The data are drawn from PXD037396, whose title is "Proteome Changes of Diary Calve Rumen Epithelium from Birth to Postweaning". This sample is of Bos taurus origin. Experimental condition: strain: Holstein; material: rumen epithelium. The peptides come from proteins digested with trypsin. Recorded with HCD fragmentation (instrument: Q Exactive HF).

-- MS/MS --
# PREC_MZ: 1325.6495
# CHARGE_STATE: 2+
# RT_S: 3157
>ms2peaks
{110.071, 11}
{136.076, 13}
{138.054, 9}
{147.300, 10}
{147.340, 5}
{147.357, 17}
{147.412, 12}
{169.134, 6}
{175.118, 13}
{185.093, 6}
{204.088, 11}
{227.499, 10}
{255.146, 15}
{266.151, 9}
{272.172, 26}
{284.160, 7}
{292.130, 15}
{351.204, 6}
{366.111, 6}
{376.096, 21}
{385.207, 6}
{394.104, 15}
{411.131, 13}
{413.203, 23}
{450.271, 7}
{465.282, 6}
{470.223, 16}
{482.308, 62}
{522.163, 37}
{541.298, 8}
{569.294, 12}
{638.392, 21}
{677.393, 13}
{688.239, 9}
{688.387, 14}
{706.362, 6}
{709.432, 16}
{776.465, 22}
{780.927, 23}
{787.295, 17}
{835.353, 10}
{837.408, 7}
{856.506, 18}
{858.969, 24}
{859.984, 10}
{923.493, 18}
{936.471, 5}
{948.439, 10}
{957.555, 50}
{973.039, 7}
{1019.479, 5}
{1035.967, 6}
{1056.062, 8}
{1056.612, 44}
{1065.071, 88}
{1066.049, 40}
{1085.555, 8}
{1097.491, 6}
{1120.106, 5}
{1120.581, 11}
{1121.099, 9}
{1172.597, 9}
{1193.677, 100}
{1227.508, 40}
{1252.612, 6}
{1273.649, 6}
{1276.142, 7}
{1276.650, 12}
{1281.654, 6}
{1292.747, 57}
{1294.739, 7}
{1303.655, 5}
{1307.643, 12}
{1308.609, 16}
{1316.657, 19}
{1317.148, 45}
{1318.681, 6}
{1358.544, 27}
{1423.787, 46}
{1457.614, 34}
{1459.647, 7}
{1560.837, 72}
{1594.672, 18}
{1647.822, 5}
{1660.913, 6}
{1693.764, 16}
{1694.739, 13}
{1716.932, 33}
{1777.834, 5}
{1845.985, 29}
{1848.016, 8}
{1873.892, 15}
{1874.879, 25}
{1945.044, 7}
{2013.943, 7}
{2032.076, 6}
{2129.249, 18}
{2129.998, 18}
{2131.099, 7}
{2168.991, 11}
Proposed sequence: C(+39.99)SYQPSVEGVHMVHVTFAGVPIPR [70%]
Peak labels: 110.071 immonium H, 136.076 immonium Y, 175.118 y1, 185.093 internal-PS, 255.146 y2-NH3, 266.151 internal-PSV-H2O, 272.172 y2, 284.160 internal-PSV, 292.130 internal-YQ, 366.111 a3, 376.096 b3-H2O, 385.207 internal-VEGV, 394.104 b3, 413.203 internal-PSVE, 465.282 y4-NH3, 470.223 internal-PSVEG, 482.308 y4, 522.163 b4, 569.294 internal-PSVEGV, 638.392 y6, 688.239 b6-H2O, 709.432 y7, 780.927 y14^2+, 787.295 b7-H2O, 856.506 y8, 858.969 y16^2+, 923.493 y17^2+, 957.555 y9, 973.039 y18^2+, 1056.062 y20-H2O^2+, 1056.612 y10, 1065.071 y20^2+, 1120.106 y21-H2O^2+, 1120.581 y21-NH3^2+, 1193.677 y11, 1227.508 b11, 1292.747 y12, 1316.657 prec-H2O^2+, 1317.148 prec-NH3^2+, 1358.544 b12, 1423.787 y13, 1457.614 b13, 1560.837 y14, 1594.672 b14, 1693.764 b15, 1716.932 y16, 1845.985 y17, 1945.044 y18, 2032.076 y19, 2168.991 b20